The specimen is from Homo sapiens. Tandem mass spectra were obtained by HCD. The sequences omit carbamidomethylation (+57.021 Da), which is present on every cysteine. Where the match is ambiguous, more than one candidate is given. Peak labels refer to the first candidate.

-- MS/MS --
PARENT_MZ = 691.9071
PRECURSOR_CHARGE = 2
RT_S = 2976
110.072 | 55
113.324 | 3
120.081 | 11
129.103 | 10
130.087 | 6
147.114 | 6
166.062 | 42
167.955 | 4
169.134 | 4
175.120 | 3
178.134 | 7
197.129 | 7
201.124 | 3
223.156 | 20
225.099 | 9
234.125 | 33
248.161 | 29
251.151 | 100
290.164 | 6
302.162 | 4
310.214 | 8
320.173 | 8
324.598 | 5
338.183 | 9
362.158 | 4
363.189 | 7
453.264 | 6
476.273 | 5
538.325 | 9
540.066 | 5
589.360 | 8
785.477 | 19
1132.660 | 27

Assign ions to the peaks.
110.072 immonium H
120.081 immonium F
129.103 y1-H2O
130.087 y1-NH3
147.114 y1
169.134 internal PV-CO
197.129 internal PV
201.124 internal SL
223.156 a2
225.099 internal HS
248.161 y2
251.151 b2
310.214 internal PVL
320.173 b3-H2O
338.183 b3
363.189 y3
476.273 y4
538.325 internal PVLID
589.360 y5
785.477 y7
1132.660 y10

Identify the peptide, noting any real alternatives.
* IHSLFPVLIDTK	firm, 99%

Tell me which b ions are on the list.
b2 and b3.

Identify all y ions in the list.
y1, y2, y3, y4, y5, y7 and y10.

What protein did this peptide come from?
Poly(A)-specific ribonuclease PNLDC1 (PNLDC1, Q8NA58), residues 283 to 294.

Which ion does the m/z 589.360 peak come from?
At m/z 589.360 the ion is y5, which denotes the last 5 residues (LIDTK), charge 1+.